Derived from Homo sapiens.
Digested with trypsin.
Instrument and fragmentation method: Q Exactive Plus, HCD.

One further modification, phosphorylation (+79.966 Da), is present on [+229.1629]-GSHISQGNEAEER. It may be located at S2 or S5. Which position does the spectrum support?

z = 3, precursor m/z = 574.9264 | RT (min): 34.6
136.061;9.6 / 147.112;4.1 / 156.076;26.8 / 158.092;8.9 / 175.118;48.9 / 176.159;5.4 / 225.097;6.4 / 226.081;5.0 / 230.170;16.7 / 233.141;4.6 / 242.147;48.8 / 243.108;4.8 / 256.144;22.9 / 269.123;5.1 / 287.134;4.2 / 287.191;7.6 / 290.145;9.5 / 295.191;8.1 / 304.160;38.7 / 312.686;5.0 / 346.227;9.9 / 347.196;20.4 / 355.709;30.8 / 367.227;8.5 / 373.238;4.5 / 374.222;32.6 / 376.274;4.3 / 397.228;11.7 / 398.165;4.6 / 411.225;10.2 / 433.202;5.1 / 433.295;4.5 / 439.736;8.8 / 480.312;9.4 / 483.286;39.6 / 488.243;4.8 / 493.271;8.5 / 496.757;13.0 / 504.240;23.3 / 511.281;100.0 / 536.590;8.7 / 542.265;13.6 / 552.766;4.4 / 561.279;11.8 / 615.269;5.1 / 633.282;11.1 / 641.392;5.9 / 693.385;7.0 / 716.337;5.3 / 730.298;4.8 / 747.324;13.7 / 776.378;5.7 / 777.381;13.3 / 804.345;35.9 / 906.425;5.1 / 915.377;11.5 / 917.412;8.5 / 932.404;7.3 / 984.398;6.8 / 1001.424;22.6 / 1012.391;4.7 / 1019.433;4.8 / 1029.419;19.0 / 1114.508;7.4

The evidence from b3^2+ at 256.144, b2 at 374.222 and b3 at 511.281 fits S5 and not S2. The peptide is [+229.1629]-GSHIS[+79.9663]QGNEAEER; the site is S5.

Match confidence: confident
Peak labels:
m/z 175.12: y1
m/z 304.16: y2
m/z 433.20: y3
m/z 504.24: y4
m/z 633.28: y5
m/z 747.32: y6
m/z 804.35: y7
m/z 932.40: y8
m/z 287.19: b1
m/z 374.22: b2
m/z 511.28: b3
m/z 256.14: b3^2+
m/z 312.69: b4^2+
m/z 158.09: y1-NH3
m/z 287.13: y2-NH3
m/z 615.27: y5-H2O
m/z 730.30: y6-NH3
m/z 915.38: y8-NH3
m/z 1001.42: y9-H3PO4
m/z 1114.51: y10-H3PO4
m/z 493.27: b3-H2O
m/z 693.39: b5-H3PO4
m/z 347.20: b5-H3PO4^2+
m/z 411.23: b6-H3PO4^2+
m/z 439.74: b7-H3PO4^2+
m/z 496.76: b8-H3PO4^2+
m/z 561.28: b9-H3PO4^2+
m/z 346.23: a2
m/z 483.29: a3
m/z 542.27: precursor-H3PO4^3+
m/z 225.10: internal-SH
m/z 230.17: tag ion